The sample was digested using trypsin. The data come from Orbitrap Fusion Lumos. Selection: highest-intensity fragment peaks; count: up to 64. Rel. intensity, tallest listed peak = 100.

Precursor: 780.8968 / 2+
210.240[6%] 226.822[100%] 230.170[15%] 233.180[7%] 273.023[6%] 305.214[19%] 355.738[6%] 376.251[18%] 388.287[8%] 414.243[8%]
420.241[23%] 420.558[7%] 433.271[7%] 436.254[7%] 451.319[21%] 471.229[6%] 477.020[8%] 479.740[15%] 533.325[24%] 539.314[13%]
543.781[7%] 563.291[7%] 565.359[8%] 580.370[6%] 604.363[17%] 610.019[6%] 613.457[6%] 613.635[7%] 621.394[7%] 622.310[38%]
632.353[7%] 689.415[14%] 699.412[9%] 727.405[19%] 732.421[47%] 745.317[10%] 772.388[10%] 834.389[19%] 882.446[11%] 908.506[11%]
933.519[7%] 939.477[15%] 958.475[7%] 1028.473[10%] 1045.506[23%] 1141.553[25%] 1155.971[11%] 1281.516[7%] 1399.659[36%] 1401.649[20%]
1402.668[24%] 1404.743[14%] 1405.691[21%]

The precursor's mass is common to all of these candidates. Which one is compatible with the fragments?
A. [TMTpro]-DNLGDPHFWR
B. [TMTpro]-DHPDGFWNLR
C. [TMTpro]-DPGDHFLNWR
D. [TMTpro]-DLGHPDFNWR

The answer is D, [TMTpro]-DLGHPDFNWR. b and y ions matched in the spectrum: 2 for A, 2 for B, 3 for C and 9 for D.

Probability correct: 98%
Ions assigned: 622.310 = y4 | 834.389 = y6 | 1028.473 = y8 | 1141.553 = y9 | 420.241 = b1 | 533.325 = b2 | 727.405 = b4 | 939.477 = b6 | 543.781 = b7(2+) | 699.412 = a4 | 772.388 = prec-17(2+) | 305.214 = whole tag